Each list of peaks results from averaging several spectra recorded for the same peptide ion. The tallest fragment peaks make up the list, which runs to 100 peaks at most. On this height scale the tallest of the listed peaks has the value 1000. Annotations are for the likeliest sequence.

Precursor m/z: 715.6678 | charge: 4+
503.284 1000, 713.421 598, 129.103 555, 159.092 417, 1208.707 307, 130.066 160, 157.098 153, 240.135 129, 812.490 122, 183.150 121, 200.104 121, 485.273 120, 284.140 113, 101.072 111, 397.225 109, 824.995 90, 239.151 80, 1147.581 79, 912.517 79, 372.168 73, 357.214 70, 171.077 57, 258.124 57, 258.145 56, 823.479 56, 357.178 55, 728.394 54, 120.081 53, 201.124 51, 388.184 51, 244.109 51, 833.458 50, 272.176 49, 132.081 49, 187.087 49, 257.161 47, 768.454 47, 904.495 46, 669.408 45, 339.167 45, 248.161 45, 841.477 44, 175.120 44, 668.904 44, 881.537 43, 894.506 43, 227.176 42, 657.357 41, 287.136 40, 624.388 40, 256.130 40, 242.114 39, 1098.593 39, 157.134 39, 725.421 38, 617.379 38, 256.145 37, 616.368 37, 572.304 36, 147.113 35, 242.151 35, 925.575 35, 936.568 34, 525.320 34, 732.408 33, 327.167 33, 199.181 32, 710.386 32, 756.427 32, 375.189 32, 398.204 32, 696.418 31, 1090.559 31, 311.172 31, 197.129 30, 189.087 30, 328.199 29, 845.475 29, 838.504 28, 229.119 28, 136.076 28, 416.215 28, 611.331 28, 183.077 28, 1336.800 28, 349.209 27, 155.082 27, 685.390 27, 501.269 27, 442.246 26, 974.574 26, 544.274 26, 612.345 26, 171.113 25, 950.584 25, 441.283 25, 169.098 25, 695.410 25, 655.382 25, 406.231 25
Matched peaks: 101.072 -> imm. Q; 129.103 -> a2; 147.113 -> y1; 155.082 -> internal-PG; 157.098 -> b2; 159.092 -> imm. W; 171.077 -> internal-TS-H2O; 189.087 -> internal-TS; 197.129 -> internal-VP; 199.181 -> internal-LL-CO; 200.104 -> internal-AQ; 201.124 -> internal-VT; 227.176 -> internal-LL; 240.135 -> b3-H2O; 242.151 -> internal-QI; 248.161 -> y2; 256.130 -> internal-PGT; 256.145 -> internal-PW-CO; 257.161 -> internal-QK; 258.124 -> internal-AW; 258.145 -> b3; 284.140 -> internal-PW; 287.136 -> internal-SAQ; 327.167 -> b4-H2O; 328.199 -> internal-AQK; 349.209 -> y3; 357.178 -> internal-PGTT; 357.214 -> y7++; 388.184 -> internal-TSAQ; 397.225 -> internal-PWI; 398.204 -> b5-H2O; 406.231 -> y4; 416.215 -> b5; 441.283 -> internal-LAQK; 442.246 -> internal-ALAW; 485.273 -> y5-H2O; 503.284 -> y5; 525.320 -> internal-KPWI; 544.274 -> b6; 616.368 -> y6; 657.357 -> b7; 668.904 -> y12++; 669.408 -> y12++ isotope; 695.410 -> y7-H2O; 710.386 -> b8-H2O; 713.421 -> y7; 728.394 -> b8; 768.454 -> y14++; 812.490 -> y8; 824.995 -> y15++; 841.477 -> b9; 881.537 -> y16++; 894.506 -> b10-H2O; 912.517 -> b10; 925.575 -> y9; 974.574 -> y17++; 1098.593 -> b11; 1208.707 -> y11; 1336.800 -> y12
Candidate: GVTSAQIALAWLLAQKPWIVPIPGTTK
P(correct): 99%
Modified residues: none
Chemical formula: C136H219N33O34

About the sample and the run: Sample organism: Escherichia coli. Spectra were acquired by HCD fragmentation.